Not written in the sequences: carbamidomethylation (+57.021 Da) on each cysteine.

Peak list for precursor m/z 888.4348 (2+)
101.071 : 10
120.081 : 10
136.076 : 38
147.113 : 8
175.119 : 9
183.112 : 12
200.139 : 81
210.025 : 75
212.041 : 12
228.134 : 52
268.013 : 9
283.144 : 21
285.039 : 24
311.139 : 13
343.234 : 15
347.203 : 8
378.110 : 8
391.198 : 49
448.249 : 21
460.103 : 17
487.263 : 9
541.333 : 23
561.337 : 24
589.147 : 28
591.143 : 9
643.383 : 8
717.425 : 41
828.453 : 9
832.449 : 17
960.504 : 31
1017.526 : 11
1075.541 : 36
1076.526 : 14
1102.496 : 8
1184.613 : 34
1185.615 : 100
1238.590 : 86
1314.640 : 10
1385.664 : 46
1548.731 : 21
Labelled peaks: 175.119 -> y1; 347.203 -> y3; 448.249 -> y4; 561.337 -> y5; 717.425 -> y7; 832.449 -> y8; 960.504 -> y9; 1075.541 -> y10; 1238.590 -> y11; 1385.664 -> y12; 1548.731 -> y13; 228.134 -> b2; 391.198 -> b3; 643.383 -> y6-17; 200.139 -> a2; 283.144 -> int(YF-28); 311.139 -> int(YF); 101.071 -> imm Q; 120.081 -> imm F; 136.076 -> imm Y
Peptide: NIYFYDQDGVLTTAR 99%
Mods: none
Theoretical neutral mass: 1774.8526 Da
Intensity explained: 59%
Backbone bonds with an ion: 11 of 14
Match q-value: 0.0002
Protein's organism: Drosophila melanogaster
Measured neutral mass: 1774.855 Da
Residues whose order the peaks leave open: N1-I2, G9-V10, T13-A14

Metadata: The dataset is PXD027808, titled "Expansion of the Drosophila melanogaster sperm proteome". Biological source: Drosophila melanogaster. The protein sample was treated with trypsin for digestion. Run on Q Exactive.